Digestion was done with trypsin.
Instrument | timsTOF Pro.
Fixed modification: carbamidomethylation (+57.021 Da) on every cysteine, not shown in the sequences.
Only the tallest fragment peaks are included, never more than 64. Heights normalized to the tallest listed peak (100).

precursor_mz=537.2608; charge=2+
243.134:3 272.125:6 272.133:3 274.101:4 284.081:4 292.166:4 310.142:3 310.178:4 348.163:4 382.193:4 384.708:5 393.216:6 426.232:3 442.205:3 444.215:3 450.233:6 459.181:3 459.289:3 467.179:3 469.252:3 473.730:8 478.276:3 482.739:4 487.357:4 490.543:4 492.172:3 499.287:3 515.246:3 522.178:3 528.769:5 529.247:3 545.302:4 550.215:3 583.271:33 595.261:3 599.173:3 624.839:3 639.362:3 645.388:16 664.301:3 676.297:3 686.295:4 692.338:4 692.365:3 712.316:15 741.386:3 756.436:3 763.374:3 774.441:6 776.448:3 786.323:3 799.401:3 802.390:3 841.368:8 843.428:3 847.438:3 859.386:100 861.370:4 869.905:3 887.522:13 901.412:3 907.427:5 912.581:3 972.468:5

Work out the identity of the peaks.
310.178 → y2
583.271 → y5
712.316 → y6
859.386 → y7
972.468 → y8
292.166 → y2-18
393.216 → y3-18
450.233 → y4-18
841.368 → y7-18

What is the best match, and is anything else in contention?
  TIFEN[Deamidated]GTYK | 98%

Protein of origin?
Thioredoxin-like (SAMN05444388_1257, A0A1M5W811), residues 55 to 63.

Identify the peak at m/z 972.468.
The signal at m/z 972.468 is annotated y8: the last 8 residues (IFENGTYK), charge 1+.

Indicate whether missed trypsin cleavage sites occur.
Missed sites: 0.

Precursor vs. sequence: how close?
Theory gives m/z 537.2611; the error is then -0.6 ppm.